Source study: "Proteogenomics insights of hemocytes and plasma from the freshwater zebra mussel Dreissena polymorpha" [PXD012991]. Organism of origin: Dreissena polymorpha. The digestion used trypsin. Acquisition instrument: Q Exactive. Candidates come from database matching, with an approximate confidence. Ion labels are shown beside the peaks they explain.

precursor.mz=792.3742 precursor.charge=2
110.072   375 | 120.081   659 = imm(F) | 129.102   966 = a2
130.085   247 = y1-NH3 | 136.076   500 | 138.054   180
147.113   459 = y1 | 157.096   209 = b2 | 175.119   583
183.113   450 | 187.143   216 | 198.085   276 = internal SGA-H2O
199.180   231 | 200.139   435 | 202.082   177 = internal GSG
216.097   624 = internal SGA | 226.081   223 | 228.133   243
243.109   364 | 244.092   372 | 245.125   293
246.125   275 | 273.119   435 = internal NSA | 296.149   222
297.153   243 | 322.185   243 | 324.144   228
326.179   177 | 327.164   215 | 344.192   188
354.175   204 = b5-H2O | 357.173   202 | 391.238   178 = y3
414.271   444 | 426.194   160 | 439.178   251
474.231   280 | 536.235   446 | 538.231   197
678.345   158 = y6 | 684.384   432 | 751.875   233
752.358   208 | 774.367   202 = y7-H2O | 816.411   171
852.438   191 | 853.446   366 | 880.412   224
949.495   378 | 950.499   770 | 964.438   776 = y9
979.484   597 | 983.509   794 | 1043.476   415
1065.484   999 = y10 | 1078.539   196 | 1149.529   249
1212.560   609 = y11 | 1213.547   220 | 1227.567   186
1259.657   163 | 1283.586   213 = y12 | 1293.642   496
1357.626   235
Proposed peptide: VGSGAFTGDNSAEMIK (secure, 99%)
Precursor error: +2.6 ppm
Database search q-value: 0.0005
Protein: Triosephosphate isomerase (DPMN_130330, A0A9D4H4Y6)
Protein positions: 70-85